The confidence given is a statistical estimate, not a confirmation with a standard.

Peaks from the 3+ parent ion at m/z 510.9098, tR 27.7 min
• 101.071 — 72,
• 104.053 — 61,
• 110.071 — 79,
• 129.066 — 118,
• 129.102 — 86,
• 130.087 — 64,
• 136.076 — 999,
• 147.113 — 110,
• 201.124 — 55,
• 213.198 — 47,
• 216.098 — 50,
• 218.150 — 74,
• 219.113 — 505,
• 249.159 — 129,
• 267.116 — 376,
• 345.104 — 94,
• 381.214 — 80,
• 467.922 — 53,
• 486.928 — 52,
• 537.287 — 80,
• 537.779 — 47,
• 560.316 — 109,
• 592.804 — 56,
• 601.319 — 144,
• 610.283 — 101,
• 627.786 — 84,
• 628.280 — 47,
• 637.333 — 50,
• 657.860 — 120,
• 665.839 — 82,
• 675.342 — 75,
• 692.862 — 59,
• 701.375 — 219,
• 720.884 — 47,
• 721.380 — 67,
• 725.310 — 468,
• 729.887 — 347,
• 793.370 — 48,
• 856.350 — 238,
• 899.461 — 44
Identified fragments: 627.786 -> y12(2+), 249.159 -> a2, 104.053 -> M immonium, 110.071 -> H immonium, 136.076 -> Y immonium
Interpretation: YLATASTMDHARHG
Probability: 55%
Also possible: SRDHNSSSNNREK (5%)
The fragments do not clearly separate these candidates.
Observed mass: 1529.708 Da

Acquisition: Species sampled: Mus musculus. Sample conditions: strain: C57BL/10J; extract: SDS lysate, MED FASP LysC and trypsin digest. Digestion of the proteins employed trypsin. MS instrument: Q Exactive HF | fragmentation: HCD.